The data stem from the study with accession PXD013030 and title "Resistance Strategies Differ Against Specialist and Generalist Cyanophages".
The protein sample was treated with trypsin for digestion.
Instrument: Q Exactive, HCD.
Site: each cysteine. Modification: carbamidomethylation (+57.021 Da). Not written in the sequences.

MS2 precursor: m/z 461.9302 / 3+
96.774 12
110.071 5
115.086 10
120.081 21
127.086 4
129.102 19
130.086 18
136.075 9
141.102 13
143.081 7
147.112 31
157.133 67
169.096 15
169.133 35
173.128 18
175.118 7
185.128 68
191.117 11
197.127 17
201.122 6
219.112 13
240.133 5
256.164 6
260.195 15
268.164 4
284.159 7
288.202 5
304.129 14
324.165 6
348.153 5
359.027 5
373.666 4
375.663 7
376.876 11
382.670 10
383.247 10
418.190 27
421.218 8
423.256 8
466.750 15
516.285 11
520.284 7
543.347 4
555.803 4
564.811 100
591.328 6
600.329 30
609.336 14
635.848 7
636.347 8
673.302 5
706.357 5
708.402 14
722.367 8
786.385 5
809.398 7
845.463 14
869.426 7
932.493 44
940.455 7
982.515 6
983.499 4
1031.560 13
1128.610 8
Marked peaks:
y1 +K 147.11
y2 +L 260.20
y3 +Y 423.26
y4 +W 609.34
y5 +V 708.40
y6 +H 845.46
y7 +S 932.49
y7++ 466.75
y8 +V 1031.56
y8++ 516.29
y9 +P 1128.61
y9++ 564.81
y9+++ 376.88
y10++ +A 600.33
y11++ +A 635.85
b2 +LA 185.13
b3 +A 256.16
y1-H2O 129.10
y1-NH3 130.09
y9-H2O++ 555.80
y10-H2O++ 591.33
a2 157.13
int(AA-CO) 115.09
int(AP-CO) 141.10
int(AA) 143.08
int(AP) 169.10
int(PV-CO) 169.13
int(PV) 197.13
int(AAP) 240.13
int(APV) 268.16
int(PVS) 284.16
int(VSH) 324.17
int(PVSH) 421.22
int(PVSHV) 520.28
immonium H 110.07
immonium Y 136.08
y11++ isotope 636.35
Match: LAAPVSHVWYLK
Confidence in the match: 99%
Calculated mass: 1382.7711 Da
Explained intensity: 74%
Precursor neutral mass: 1382.769 Da